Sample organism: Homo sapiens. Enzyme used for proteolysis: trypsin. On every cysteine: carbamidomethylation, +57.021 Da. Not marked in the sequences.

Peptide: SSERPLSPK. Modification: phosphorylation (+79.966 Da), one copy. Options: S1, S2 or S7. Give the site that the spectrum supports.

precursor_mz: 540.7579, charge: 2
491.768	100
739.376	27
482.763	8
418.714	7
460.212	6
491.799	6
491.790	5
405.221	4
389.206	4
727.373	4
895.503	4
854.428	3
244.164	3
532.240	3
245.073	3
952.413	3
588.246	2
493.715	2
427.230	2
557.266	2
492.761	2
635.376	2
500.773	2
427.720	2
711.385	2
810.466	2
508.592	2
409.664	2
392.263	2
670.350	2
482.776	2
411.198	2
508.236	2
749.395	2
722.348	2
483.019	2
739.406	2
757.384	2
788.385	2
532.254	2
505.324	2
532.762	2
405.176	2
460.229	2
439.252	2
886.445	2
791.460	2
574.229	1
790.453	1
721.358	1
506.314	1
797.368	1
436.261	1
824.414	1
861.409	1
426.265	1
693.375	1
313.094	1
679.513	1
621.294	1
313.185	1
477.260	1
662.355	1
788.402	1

The modification must be on S7, not on S2, to fit y6++ at 389.206, b4 at 460.212 and b5 at 557.266. A modification at S7 accounts for y6++ at 389.206, b4 at 460.212 and b5 at 557.266, whereas one at S1 does not. SSERPLS[Phospho]PK, modified at S7.

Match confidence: high, 99%
Fragment matches:
- 491.768: precursor-H3PO4++
- 739.376: b7-H3PO4
- 418.714: b8-H3PO4++
- 460.212: b4
- 389.206: y6++
- 895.503: y8-H3PO4
- 244.164: y2
- 532.240: precursor-NH3++
- 557.266: b5
- 670.350: b6
- 426.265: y4-H3PO4
- 621.294: y5
- 313.185: y3-H3PO4